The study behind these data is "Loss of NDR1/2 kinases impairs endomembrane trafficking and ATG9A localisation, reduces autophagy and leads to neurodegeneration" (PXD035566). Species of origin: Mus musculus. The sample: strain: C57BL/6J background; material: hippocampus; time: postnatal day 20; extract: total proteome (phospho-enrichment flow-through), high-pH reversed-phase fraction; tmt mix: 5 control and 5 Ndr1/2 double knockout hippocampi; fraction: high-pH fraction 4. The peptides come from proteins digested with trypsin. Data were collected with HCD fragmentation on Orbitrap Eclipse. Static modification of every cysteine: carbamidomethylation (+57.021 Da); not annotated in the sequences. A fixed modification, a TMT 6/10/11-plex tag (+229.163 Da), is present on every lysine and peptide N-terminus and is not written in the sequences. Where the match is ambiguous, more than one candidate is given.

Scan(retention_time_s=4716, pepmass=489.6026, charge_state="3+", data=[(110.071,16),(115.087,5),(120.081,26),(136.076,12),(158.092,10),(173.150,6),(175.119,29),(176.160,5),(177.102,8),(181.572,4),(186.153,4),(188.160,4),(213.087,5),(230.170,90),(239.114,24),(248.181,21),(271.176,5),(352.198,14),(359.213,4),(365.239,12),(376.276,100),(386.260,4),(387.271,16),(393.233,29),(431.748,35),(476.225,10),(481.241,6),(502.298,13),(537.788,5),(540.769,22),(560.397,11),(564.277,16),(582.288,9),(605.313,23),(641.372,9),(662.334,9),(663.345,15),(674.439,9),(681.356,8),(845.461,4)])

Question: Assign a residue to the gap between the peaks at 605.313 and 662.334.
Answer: For a gap of 57.021, the match is glycine (G), with residue mass 57.021.

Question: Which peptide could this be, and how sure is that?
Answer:
1) YPN(+0.98)GFRDVLR, 0.99

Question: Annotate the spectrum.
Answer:
* 230.17 = whole tag
* 431.75 = y7^2
* 393.23 = b1
* 175.12 = y1
* 120.08 = imm. F
* 605.31 = b3
* 540.77 = b7^2
* 387.27 = y3
* 502.30 = y4
* 365.24 = a1
* 136.08 = imm. Y
* 476.23 = int. N(+0.98)GFR
* 158.09 = y1-NH3
* 662.33 = b4
* 641.37 = y5-NH3
* 271.18 = y2-NH3
* 537.79 = y9^2
* 845.46 = y7-NH3

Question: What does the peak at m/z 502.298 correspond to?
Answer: You are looking at y4 at m/z 502.298, which corresponds to the last 4 residues (DVLR), charge 1+.